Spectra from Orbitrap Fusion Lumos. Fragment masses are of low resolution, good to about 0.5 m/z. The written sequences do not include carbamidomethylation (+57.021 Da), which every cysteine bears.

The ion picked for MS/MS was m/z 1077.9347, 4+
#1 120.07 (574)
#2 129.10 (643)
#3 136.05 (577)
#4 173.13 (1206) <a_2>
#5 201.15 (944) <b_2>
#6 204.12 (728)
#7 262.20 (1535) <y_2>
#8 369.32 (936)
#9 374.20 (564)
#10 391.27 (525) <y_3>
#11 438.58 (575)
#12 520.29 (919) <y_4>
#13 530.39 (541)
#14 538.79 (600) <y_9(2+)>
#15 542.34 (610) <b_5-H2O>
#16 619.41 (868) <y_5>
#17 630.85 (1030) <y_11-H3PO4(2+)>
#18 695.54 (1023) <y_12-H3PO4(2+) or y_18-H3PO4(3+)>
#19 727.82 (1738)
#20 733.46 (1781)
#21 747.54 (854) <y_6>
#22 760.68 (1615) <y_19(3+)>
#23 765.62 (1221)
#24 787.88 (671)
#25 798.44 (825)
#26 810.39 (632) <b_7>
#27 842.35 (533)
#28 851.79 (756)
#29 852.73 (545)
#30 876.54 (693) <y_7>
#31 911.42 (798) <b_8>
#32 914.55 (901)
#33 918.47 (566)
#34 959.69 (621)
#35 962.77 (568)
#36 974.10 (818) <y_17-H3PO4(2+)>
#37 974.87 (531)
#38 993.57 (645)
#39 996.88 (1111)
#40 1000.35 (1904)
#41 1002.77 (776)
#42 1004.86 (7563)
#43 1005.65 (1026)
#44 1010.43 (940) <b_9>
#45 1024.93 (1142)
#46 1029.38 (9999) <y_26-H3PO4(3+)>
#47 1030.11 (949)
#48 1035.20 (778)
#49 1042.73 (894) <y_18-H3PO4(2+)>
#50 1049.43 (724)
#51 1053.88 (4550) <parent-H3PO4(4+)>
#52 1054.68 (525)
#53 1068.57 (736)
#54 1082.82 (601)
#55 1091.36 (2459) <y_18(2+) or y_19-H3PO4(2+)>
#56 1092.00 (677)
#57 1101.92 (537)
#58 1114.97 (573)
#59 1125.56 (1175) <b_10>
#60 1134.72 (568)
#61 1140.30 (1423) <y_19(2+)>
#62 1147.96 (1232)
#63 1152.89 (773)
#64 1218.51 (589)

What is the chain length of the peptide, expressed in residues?
Residues: 36.

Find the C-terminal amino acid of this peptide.
Arginine, written R.

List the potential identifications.
SLEETLHTVDLS(ph)S(ph)DDDLPHDEEALEDS(ph)AEEKVEESR
Probability correct: 95%

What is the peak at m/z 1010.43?
The peak at m/z 1010.43 belongs to b_9, i.e. the first 9 residues (SLEETLHTV), charge 1+.

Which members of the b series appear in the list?
b2, b7, b8, b9 and b10.

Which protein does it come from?
Caveolae-associated protein 2 (CAVIN2, O95810), residues 192 to 227.

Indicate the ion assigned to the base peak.
The ion y_26-H3PO4(3+) gives the peak at m/z 1029.38; it corresponds to the last 26 residues (LSSDDDLPHDEEALEDSAEEKVEESR), charge 3+ after loss of phosphoric acid.